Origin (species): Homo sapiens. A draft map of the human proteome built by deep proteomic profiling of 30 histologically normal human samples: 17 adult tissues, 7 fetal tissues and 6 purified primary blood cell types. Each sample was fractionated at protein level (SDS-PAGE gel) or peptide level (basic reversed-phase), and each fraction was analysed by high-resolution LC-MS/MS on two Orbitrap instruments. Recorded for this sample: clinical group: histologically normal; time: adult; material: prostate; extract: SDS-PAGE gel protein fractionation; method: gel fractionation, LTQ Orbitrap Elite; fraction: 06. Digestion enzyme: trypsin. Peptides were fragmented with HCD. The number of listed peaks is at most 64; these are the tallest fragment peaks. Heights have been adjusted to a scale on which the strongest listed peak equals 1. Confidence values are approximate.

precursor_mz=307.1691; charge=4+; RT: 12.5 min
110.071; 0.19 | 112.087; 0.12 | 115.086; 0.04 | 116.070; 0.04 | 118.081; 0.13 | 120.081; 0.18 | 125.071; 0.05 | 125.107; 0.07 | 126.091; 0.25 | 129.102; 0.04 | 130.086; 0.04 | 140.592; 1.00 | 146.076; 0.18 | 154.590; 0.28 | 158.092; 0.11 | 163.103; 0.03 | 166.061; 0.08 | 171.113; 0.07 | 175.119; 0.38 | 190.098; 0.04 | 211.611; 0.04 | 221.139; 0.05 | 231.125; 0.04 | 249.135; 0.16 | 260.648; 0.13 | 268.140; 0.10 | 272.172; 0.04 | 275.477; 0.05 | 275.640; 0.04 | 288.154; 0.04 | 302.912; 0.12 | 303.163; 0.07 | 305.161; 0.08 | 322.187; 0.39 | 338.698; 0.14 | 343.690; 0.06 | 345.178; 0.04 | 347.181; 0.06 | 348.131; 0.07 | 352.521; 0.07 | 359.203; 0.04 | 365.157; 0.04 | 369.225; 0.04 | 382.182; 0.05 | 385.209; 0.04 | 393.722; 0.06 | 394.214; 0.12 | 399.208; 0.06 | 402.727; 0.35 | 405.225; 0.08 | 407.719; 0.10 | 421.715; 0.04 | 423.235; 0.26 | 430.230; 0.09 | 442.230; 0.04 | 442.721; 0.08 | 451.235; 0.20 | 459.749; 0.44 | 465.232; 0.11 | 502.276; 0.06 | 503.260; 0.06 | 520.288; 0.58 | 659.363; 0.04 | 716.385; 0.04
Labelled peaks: immonium H (110.071); immonium R-NH3 (112.087); immonium F (120.081); b2-NH3++ (146.076); b2++ (154.590); y1-NH3 (158.092); b1 (171.113); y1 (175.119); b3++ (211.611); y4++ (260.648); b4++ (275.640); precursor-NH3++++ (302.912); precursor-NH3++++ M+1 (303.163); y2-NH3 (305.161); y2 (322.187); y5++ (338.698); b5-NH3++ (345.178); y8+++ (352.521); y6-H2O++ (393.722); internal NQR (399.208); y6++ (402.727); y3-H2O (405.225); y3 (423.235); y7-NH3++ (451.235); y7++ (459.749); y4-H2O (502.276); y4-NH3 (503.260); y4 (520.288); y5-NH3 (659.363)
Proposed sequence: [Acetyl]-KHNQRPTFR (99%)
Mods: acetylation on the N-terminus
Molecular formula: C53H84N20O14
Mass error: -0.2 ppm
Explained intensity: 59%
Cleavages seen: 8 of 8
Source protein: Filamin-A (FLNA, P21333)
Location: 92-100
Precursor neutral mass: 1224.647 Da
Order not fixed by the main ion series: none